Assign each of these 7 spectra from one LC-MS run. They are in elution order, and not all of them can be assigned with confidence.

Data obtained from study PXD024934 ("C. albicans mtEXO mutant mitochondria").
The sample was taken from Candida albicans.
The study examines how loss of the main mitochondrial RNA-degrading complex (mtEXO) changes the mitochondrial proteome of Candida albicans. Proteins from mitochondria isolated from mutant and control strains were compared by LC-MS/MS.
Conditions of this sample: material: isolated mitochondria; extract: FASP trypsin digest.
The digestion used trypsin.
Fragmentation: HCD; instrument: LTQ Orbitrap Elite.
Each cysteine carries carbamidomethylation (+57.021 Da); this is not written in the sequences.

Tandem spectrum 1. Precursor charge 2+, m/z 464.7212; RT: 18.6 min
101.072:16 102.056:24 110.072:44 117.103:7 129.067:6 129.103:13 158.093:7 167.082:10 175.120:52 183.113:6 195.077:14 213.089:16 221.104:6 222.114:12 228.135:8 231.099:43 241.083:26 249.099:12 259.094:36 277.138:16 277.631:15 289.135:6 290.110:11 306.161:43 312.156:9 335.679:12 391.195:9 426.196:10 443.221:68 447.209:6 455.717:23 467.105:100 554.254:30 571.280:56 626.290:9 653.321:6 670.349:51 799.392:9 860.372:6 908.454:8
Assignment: EEVQHMR
Assignment confidence: 0.99
Formula: C37H61N13O13S; Share of listed intensity explained: 69%; Protein's organism: Candida albicans
Ion assignments:
ion	m/z
imm. Q	101.07
a1	102.06
imm. H	110.07
y1-NH3	158.09
y1	175.12
int(VQ)	228.14
a2	231.10
b2-H2O	241.08
b2	259.09
y4-NH3++	277.63
y2-NH3	289.14
y2	306.16
y5++	335.68
y6-H2O++	391.20
y3-NH3	426.20
y3	443.22
p-H2O++	455.72
y4-NH3	554.25
y4	571.28
y5-NH3	653.32
y5	670.35
y6	799.39

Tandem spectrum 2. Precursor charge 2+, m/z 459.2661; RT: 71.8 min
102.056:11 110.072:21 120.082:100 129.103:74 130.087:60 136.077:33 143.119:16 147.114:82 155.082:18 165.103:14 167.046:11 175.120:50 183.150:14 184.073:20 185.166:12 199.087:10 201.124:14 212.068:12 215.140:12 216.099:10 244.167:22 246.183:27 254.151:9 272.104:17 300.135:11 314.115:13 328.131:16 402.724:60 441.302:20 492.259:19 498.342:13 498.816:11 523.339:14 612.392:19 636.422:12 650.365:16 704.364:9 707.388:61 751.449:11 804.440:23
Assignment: LPGSQFLR
Assignment confidence: 0.98
Formula: C42H68N12O11; Share of listed intensity explained: 33%; Protein's organism: Candida albicans
Ion assignments:
ion	m/z
imm. F	120.08
y1	175.12
a2	183.15
y7++	402.72
y5	650.37
y6	707.39
y7	804.44

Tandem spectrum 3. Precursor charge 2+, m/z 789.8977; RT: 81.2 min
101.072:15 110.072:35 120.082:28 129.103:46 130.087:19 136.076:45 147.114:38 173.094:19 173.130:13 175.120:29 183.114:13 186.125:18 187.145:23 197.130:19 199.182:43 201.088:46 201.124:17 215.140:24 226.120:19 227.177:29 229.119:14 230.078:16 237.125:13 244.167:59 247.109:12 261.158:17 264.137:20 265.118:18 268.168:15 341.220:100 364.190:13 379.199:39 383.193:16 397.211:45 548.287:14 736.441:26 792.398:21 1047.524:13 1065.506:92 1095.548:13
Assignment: EAITVPSAFDYTHK
Assignment confidence: 0.90
Formula: C72H107N17O23; Share of listed intensity explained: 38%; Protein's organism: Candida albicans
Ion assignments:
ion	m/z
imm. H	110.07
imm. F	120.08
y1-H2O	129.10
y1-NH3	130.09
imm. Y	136.08
y1	147.11
a2	173.09
b2	201.09
b4-H2O	397.21
y4	548.29
y9	1065.51

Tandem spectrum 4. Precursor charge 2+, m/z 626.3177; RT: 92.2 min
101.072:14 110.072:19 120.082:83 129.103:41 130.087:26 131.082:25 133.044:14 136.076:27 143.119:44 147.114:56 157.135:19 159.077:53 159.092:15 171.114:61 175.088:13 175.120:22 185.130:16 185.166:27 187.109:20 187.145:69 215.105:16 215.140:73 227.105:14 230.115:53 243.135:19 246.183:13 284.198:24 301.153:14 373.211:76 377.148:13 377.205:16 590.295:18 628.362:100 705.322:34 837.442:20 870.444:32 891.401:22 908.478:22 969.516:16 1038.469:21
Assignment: IENDFFIPEK
Assignment confidence: 0.90
Formula: C59H86N12O18; Share of listed intensity explained: 30%; Protein's organism: Candida albicans
Ion assignments:
ion	m/z
imm. F	120.08
y1-H2O	129.10
y1-NH3	130.09
y1	147.11
a2	215.14
b2	243.14
y3	373.21
int(NDF)	377.15

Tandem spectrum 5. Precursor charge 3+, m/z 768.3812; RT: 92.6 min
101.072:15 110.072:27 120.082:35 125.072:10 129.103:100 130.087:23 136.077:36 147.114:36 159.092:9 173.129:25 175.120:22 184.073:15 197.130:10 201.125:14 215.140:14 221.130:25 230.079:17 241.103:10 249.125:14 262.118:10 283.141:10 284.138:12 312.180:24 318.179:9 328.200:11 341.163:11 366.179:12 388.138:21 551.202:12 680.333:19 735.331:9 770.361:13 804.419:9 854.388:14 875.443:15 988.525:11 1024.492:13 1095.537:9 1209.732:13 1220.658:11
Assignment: KYPWGVIEVDNENHNDFVK
Assignment confidence: 0.60
Ion assignments:
ion	m/z
imm. H	110.07
imm. F	120.08
y1-H2O	129.10
y1-NH3	130.09
imm. Y	136.08
y1	147.11
imm. W	159.09
y3++	197.13
int(PWG)	341.16

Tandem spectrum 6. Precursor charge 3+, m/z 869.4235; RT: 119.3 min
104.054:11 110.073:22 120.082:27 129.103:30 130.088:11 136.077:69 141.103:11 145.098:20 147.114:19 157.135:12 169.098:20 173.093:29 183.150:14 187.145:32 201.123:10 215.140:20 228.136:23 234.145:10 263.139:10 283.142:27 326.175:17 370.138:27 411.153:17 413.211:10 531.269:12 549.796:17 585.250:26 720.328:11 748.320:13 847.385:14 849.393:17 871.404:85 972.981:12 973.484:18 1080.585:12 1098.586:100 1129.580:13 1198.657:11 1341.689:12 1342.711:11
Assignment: TALNMMPLDGSDYVPSDITSHTLK
Assignment confidence: 0.60
Ion assignments:
ion	m/z
imm. M	104.05
imm. H	110.07
y1-H2O	129.10
y1-NH3	130.09
imm. Y	136.08
a2	145.10
y1	147.11
b2	173.09
int(PLD)	326.18
y10++	549.80
y18++	972.98
y18++ isotope	973.48
y10-H2O	1080.59
y10	1098.59
y12-H2O	1342.71

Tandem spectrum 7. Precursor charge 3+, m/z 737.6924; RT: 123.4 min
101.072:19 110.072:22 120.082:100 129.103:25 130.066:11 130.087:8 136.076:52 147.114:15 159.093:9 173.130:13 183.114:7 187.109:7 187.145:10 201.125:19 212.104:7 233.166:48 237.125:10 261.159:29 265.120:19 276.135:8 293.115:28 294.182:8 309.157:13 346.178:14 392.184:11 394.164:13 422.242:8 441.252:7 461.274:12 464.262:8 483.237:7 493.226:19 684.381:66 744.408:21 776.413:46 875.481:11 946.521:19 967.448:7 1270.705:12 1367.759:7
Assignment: LFQAVDSHSGYDFPWSLNK
Assignment confidence: 0.60
Ion assignments:
ion	m/z
imm. Q	101.07
imm. H	110.07
imm. F	120.08
y1-H2O	129.10
y1-NH3	130.09
imm. Y	136.08
y1	147.11
imm. W	159.09
int(SL-CO)	173.13
int(SL-H2O)	183.11
int(SL)	201.13
a2	233.17
b2	261.16
int(FQ)	276.14
y4	461.27
y6	744.41
b9-H2O	967.45